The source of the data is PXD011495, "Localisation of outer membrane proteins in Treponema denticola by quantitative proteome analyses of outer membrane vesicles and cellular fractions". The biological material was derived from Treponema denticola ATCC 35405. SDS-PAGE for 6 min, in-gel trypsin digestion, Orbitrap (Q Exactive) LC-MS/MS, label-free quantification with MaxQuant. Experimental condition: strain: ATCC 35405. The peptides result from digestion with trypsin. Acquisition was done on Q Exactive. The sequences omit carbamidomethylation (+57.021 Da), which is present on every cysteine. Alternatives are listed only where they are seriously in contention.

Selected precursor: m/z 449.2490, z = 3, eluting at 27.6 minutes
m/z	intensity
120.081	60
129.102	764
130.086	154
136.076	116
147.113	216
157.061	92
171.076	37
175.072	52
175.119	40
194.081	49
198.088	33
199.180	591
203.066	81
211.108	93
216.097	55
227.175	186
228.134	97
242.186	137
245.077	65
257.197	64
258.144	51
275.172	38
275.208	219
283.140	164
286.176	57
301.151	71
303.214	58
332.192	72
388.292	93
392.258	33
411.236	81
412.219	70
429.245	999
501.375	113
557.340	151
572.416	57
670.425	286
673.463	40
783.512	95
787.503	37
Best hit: VQSDENTALIKK
ID confidence: 99%
Chemical formula: C57H100N16O21
Error: +0.2 ppm
Explained intensity: 34%
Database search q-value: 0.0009
Residues whose order the peaks leave open: V1-Q2, S3-E5
Marked peaks: y1+ at 147.113, y2+ at 275.208, y3+ at 388.292, y4+ at 501.375, y5+ at 572.416, y6+ at 673.463, y7+ at 787.503, b2+ at 228.134, y1-H2O+ at 129.102, y1-NH3+ at 130.086, y2-H2O+ at 257.197, b2-NH3+ at 211.108
Likely interfering peptide: IILKPGQK, 2+, precursor 448.80. Ions: b2+ at 227.175, y2+ at 275.172, y3+ at 332.192, y4+ at 429.245, y5+ at 557.340, y6+ at 670.425, y7+ at 783.512